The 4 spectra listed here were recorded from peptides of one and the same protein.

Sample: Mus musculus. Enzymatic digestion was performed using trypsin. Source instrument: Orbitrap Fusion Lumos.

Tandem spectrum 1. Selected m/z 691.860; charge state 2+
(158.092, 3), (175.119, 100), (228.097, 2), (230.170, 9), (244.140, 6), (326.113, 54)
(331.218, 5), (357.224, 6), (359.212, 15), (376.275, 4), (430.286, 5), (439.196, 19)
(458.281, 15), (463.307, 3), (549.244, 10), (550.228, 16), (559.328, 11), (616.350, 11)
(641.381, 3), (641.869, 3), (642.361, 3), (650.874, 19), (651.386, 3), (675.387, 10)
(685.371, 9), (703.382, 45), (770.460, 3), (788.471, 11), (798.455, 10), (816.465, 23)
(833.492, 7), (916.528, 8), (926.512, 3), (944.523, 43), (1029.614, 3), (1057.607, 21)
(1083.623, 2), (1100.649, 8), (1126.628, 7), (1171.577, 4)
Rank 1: [+229.1629]-EVTGSIQLC[+47.9847]R - 0.90
Explained peaks:
  175.12 y1
  326.11 y2
  439.20 y3
  359.21 b1
  458.28 b2
  559.33 b3
  616.35 b4
  703.38 b5
  816.47 b6
  944.52 b7
  1057.61 b8
  158.09 y1-NH3
  549.24 y4-H2O
  550.23 y4-NH3
  685.37 b5-H2O
  798.46 b6-H2O
  926.51 b7-H2O
  331.22 a1
  430.29 a2
  675.39 a5
  788.47 a6
  916.53 a7
  1029.61 a8
  230.17 whole tag

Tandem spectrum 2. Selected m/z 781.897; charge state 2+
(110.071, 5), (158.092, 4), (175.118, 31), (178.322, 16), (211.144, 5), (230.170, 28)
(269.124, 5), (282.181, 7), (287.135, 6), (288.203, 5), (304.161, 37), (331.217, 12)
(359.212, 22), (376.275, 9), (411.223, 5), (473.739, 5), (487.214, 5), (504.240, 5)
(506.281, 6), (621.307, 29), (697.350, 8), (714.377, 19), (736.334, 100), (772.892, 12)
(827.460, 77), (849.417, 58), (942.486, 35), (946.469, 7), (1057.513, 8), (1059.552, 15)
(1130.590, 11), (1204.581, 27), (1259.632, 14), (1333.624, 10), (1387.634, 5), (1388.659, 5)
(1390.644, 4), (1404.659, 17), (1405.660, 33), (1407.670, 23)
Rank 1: [+229.1629]-EFDDLPLAEQ[+0.9840]R - 0.99
Explained peaks:
  175.12 y1
  304.16 y2
  504.24 y4
  714.38 y6
  827.46 y7
  942.49 y8
  1057.51 y9
  1204.58 y10
  359.21 b1
  506.28 b2
  621.31 b3
  736.33 b4
  849.42 b5
  946.47 b6
  1059.55 b7
  1130.59 b8
  1259.63 b9
  158.09 y1-NH3
  287.14 y2-NH3
  487.21 y4-NH3
  697.35 y6-NH3
  331.22 a1
  772.89 precursor-H2O++
  211.14 internal LP
  282.18 internal PLA
  411.22 internal PLAE
  230.17 whole tag

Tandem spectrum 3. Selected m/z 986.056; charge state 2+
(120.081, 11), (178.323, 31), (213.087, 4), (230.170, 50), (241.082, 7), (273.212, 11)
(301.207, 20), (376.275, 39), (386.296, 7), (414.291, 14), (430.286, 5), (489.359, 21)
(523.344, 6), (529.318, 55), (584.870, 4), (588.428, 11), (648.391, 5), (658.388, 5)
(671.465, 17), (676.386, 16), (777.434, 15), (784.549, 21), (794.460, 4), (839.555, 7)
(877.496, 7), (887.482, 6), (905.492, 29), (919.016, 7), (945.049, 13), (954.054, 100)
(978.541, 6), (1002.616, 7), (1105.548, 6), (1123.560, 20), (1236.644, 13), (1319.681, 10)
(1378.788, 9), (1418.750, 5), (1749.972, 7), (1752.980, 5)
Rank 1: [+229.1629]-ALDFTQW[+31.9898]LM[+15.9949]VLK[+229.1629] - 0.90
Explained peaks:
  376.28 y1
  489.36 y2
  588.43 y3
  301.21 b1
  414.29 b2
  529.32 b3
  676.39 b4
  777.43 b5
  905.49 b6
  1123.56 b7
  1236.64 b8
  671.47 y4-CH4SO
  784.55 y5-CH4SO
  1002.62 y6-CH4SO
  1378.79 y9-CH4SO
  887.48 b6-H2O
  1105.55 b7-H2O
  1319.68 b9-CH4SO
  1418.75 b10-CH4SO
  273.21 a1
  386.30 a2
  648.39 a4
  877.50 a6
  954.05 precursor-CH4SO++
  120.08 Imm-F
  230.17 whole tag

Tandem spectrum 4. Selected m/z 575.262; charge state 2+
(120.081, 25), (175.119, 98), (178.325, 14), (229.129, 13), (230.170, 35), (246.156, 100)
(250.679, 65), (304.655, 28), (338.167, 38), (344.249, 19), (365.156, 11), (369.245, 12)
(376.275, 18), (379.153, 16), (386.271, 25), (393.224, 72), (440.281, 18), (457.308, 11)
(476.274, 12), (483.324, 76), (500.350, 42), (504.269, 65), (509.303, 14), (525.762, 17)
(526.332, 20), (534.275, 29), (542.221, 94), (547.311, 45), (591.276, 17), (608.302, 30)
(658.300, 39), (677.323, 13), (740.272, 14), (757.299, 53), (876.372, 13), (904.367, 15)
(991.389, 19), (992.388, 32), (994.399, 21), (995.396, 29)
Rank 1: [+229.1629]-RAC[+47.9847]C[+45.9877]FAR - 0.90
Explained peaks:
  175.12 y1
  246.16 y2
  393.22 y3
  542.22 y4
  386.27 b1
  457.31 b2
  608.30 b3
  757.30 b4
  379.15 b4++
  904.37 b5
  229.13 y2-NH3
  440.28 b2-NH3
  591.28 b3-NH3
  740.27 b4-NH3
  876.37 a5
  120.08 Imm-F
  230.17 whole tag

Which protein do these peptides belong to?
Sarcoplasmic/endoplasmic reticulum calcium ATPase 1 (Atp2a1, Q8R429).

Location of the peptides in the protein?
EVTGSIQLCR (606-615), EFDDLPLAEQR (657-667), RACCFAR (672-678), ALDFTQWLMVLK (961-972).

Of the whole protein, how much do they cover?
Coverage 4% (40/994 residues).